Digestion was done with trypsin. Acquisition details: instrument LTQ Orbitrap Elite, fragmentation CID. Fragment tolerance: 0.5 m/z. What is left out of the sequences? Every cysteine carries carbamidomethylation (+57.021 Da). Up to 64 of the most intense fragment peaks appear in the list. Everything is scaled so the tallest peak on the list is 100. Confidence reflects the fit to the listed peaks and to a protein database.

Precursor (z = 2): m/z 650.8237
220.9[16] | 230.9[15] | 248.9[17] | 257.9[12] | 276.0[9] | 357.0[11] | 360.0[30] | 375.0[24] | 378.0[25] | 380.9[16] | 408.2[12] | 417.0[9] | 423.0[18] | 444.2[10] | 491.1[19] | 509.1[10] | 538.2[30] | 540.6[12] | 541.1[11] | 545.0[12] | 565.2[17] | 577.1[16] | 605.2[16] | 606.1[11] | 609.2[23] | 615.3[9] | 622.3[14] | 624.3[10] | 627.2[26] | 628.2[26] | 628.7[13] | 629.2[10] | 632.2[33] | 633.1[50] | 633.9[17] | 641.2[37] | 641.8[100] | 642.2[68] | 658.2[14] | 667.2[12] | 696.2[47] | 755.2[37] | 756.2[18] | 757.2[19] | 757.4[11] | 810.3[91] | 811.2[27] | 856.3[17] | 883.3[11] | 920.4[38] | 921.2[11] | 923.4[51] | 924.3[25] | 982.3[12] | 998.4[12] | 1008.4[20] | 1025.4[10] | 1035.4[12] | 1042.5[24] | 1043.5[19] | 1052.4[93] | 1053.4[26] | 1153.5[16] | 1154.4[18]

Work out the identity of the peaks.
276.0 → y2
375.0 → y3
538.2 → y4
609.2 → y5
696.2 → y6
810.3 → y7
923.4 → y8
1052.4 → y9
1153.5 → y10
248.9 → b2
378.0 → b3
491.1 → b4
605.2 → b5
1025.4 → b9
1154.4 → b10
1035.4 → y9-NH3
230.9 → b2-H2O
360.0 → b3-H2O
1008.4 → b9-NH3
220.9 → a2
641.8 → prec-H2O++
811.2 → y7 isotope
924.3 → y8 isotope
1053.4 → y9 isotope

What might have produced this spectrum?
FTELNSAYVEK
Confidence: 0.99

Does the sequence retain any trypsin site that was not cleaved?
It has none.